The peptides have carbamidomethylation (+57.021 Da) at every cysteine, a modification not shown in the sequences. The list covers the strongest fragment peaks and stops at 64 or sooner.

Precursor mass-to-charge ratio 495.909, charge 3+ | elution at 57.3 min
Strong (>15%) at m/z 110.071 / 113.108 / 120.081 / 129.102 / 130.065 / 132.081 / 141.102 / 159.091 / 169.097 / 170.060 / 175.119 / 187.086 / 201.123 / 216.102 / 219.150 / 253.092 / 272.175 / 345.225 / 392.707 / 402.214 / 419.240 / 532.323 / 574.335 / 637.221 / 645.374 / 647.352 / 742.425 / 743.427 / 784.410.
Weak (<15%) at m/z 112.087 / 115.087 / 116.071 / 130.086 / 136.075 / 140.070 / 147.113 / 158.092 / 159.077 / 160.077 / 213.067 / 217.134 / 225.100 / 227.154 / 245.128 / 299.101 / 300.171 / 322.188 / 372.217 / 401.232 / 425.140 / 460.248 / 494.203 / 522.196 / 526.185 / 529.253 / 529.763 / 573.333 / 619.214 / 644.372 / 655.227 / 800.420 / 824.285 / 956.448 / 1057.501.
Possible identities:
1) LWETGDHDIPFR | 0.99
Molecular formula: C68H96N18O20; Calculated monoisotopic mass: 1484.7048 Da; Share of listed intensity explained: 51%; Backbone bonds with an ion: 9 of 11; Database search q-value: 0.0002; Order not shown by the fragments: L1-W2, G5-D6
Matched peaks:
419.240	y3
175.119	y1
532.323	y4
120.081	imm F
159.091	imm W
110.071	imm H
647.352	y5
272.175	a2
392.707	y6^2
253.092	internal DH
784.410	y6
402.214	y3-NH3
956.448	y8
158.092	y1-NH3
245.128	internal PF
217.134	internal PF-CO
425.140	internal GDHD
322.188	y2
112.087	imm R-NH3
529.253	y9^2
300.171	b2
225.100	internal DH-CO
1057.501	y9
401.232	y3-H2O
159.077	internal TG

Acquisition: Species: Hyphomicrobium sp. MC8b. Experimental condition: strain: MC8b; material: cells; medium: mineral minimal medium; time: exponential phase; genome: PRJEB40967. Proteolysis: trypsin. Measurements were performed with Q Exactive HF as the instrument.